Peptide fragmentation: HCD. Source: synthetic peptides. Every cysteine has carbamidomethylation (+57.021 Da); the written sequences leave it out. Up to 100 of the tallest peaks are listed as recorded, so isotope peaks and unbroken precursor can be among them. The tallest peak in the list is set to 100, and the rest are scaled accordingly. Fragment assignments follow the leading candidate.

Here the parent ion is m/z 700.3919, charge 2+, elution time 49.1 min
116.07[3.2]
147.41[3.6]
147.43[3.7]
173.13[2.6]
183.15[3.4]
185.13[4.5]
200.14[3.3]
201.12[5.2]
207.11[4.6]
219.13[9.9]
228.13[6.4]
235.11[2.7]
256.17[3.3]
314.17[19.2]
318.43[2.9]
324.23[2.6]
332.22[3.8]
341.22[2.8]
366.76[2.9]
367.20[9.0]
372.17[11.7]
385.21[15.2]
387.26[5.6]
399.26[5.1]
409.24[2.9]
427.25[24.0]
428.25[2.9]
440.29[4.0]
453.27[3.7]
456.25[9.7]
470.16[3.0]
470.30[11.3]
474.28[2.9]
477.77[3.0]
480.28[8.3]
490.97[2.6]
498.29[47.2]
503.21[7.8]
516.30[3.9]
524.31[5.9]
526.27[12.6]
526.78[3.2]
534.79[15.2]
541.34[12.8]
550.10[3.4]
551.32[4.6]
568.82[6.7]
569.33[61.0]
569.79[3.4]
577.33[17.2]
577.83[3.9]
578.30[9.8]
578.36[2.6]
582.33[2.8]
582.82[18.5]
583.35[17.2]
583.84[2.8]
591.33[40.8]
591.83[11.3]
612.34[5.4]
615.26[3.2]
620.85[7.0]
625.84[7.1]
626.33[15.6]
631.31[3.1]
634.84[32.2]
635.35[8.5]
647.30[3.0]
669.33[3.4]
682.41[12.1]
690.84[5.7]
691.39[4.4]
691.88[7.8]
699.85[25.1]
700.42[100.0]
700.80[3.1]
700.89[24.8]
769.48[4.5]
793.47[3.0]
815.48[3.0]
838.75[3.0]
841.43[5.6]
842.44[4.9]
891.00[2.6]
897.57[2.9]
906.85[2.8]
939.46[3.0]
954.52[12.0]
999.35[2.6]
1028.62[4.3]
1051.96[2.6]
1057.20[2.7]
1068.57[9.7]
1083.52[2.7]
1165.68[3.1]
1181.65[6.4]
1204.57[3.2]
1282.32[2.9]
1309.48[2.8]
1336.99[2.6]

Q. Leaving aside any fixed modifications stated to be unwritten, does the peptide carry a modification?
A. No reportable modification.

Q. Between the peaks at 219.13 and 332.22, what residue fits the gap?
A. Gap of 113.09 observed, consistent with residue mass 113.08 for leucine or isoleucine (L/I).

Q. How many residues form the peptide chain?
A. A total of 12 residues.

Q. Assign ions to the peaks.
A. y2 +SI (219.13) | y3 +L (332.22) | y7 (769.48) | y8 +K (897.57) | y9 +M (1028.62) | y10 +H (1165.68) | y10^2 (583.35) | b2 +SF (235.11) | b3 +H (372.17) | b4 +M (503.21) | b5 +K (631.31) | b7 +PI (841.43) | b8 +L (954.52) | b8^2 (477.77) | b9 +N (1068.57) | b9^2 (534.79) | b10 +L (1181.65) | b10^2 (591.33) | b11^2 +S (634.84) | y2-18 (201.12) | y4-18 (428.25) | y5-18 (541.34) | y8-18^2 (440.29) | b9-17^2 (526.27) | b10-18^2 (582.33) | b10-17^2 (582.82) | b11-18^2 (625.84) | b11-17^2 (626.33) | a2 (207.11) | parent-18^2 (691.39) | parent-17^2 (691.88) | int(LN-28) (200.14) | int(LN) (228.13) | int(PIL) (324.23) | int(ILN) (341.22) | b9-17^2 isotope (526.78) | y10^2 isotope (583.84) | b10^2 isotope (591.83) | b11^2 isotope (635.35) | b7 isotope (842.44)

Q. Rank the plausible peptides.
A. SFHMKPILNLSI
Estimated confidence: 0.99

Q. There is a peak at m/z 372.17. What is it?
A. The peak at m/z 372.17 is the ion b3, which here means the first 3 residues (SFH), charge 1+.

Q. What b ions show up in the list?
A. b2, b3, b4, b5, b7, b8, b9, b10 and b11.

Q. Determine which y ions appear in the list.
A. y2, y3, y7, y8, y9 and y10.

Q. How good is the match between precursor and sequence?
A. Referenced to the computed m/z of 700.3919, the error is -0.1 ppm.